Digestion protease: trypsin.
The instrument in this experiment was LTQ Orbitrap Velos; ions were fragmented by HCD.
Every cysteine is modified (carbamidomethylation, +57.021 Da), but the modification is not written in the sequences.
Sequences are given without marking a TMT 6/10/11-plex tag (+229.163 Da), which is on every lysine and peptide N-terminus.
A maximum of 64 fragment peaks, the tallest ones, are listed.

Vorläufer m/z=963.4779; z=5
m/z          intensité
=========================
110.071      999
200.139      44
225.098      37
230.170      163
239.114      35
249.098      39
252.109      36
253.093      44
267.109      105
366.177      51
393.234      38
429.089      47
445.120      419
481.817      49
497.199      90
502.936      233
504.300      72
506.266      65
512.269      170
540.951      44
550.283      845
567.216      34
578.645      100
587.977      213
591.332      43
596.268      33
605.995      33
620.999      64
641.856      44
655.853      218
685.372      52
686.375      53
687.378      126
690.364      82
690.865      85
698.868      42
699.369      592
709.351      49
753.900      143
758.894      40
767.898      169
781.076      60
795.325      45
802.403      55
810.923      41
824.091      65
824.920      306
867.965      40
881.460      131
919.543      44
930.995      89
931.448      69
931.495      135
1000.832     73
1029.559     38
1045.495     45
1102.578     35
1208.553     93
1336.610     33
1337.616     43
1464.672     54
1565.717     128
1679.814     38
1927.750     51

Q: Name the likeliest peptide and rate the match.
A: YKQESSESHNIVITEHEVAQDDHLTQQYNEDRNPIST
Certainty: 0.90

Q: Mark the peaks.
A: 110.071 immonium H; 225.098 int. SH; 230.170 whole tag; 239.114 int. EH-CO; 249.098 int. EH-H2O; 252.109 int. HN; 253.093 int. DH; 267.109 int. EH; 366.177 int. HEV; 393.234 b1; 497.199 int. TEHE; 504.300 b4^2; 512.269 b9^3; 550.283 b10^3; 587.977 b11^3; 591.332 b6^2; 596.268 y10-NH3^2; 620.999 b12^3; 655.853 b7^2; 687.378 y6; 690.364 b8-H2O^2; 690.865 b8-H2O^2 iso1; 699.369 b8^2; 758.894 b9-H2O^2; 767.898 b9^2; 781.076 b16^3; 802.403 y7; 824.091 b17^3; 824.920 b10^2; 881.460 b11^2; 930.995 b12^2; 931.448 y8; 931.495 b12^2 iso1; 1045.495 y9; 1102.578 b15^2; 1208.553 y10; 1336.610 y11; 1337.616 y11 iso1; 1464.672 y12; 1565.717 y13